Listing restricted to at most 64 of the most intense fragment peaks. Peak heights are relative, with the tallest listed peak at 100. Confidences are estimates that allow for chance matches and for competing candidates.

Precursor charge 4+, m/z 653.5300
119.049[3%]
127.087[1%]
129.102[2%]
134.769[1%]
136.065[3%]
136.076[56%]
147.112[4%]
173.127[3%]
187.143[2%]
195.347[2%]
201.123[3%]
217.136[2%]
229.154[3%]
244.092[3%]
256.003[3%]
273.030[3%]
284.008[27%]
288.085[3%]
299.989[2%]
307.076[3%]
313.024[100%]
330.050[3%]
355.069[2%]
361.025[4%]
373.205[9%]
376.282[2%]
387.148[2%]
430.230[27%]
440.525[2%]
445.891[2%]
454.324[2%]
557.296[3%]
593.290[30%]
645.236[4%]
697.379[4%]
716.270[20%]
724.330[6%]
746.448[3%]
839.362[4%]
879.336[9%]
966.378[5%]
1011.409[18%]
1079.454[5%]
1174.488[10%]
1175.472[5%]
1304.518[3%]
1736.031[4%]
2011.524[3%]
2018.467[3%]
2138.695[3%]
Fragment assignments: y1-H2O (129.102) | b2-H2O++ (136.065) | imm. Y (136.076) | y1 (147.112) | y3 (373.205) | y4 (430.230) | y5 (593.290) | y6 (724.330) | y7 (839.362) | y9 (1011.409) | y10 (1174.488)
Top hit: KC(+57.02)VEEAYSLLN(+0.98)EYGDDMYGPEK
Conf.: 0.70
Alternative assignments: KC(+57.02)VEEAYSLLNEYGDDMYGPEK with an M+1 precursor 0.15
The 1 Da shift has two readings: isotope or deamidation.
Protein: THUMP domain-containing protein 1 (THUMPD1, Q9NXG2) | Species: Homo sapiens | Measured neutral mass: 2610.091 Da

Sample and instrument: The specimen is from Homo sapiens. Cleavage enzyme: trypsin. Fragmentation was done with HCD.